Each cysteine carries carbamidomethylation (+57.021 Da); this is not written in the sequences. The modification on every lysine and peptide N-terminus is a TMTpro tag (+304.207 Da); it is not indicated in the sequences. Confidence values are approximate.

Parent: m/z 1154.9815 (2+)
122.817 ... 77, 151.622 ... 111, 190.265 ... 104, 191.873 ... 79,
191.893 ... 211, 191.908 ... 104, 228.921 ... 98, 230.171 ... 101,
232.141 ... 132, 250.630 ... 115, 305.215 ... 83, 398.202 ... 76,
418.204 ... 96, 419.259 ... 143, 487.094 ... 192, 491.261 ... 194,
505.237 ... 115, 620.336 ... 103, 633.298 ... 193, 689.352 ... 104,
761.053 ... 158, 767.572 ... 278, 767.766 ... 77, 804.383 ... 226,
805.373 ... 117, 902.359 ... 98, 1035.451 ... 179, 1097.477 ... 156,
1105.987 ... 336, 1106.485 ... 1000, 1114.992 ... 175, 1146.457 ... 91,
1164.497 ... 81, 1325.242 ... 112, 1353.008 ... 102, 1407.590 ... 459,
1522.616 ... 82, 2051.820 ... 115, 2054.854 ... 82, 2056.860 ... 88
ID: NSNS[Phospho]DGWESWEGASGEGR
Estimated confidence: 0.95
Not ruled out: nothing close
Modified residues: phosphorylation on S4; Calculated monoisotopic mass: 2307.9354 Da; Error: +5.6 ppm; Backbone bonds with an ion: 10 of 17; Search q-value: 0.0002; Species: Mus musculus; Order not shown by the fragments: S2-N3, G6-W7, S9-E11, G12-A13, G15-E16, G17-R18
Peak identities: 1407.590 (y13); 1105.987 (parent-H3PO4 2+); 804.383 (b5-H3PO4); 633.298 (y7); 1035.451 (y10); 419.259 (b1); 232.141 (y2); 505.237 (y5); 689.352 (b4-H3PO4); 620.336 (b3); 902.359 (b5); 418.204 (y4); 1146.457 (parent-NH3 2+); 305.215 (intact tag); 1522.616 (y14); 1164.497 (y11)

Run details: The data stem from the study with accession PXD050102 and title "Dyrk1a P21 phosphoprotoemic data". The sample comes from Mus musculus. Proteolytic enzyme: trypsin. Fragment spectra were generated by HCD and measured on Orbitrap Fusion.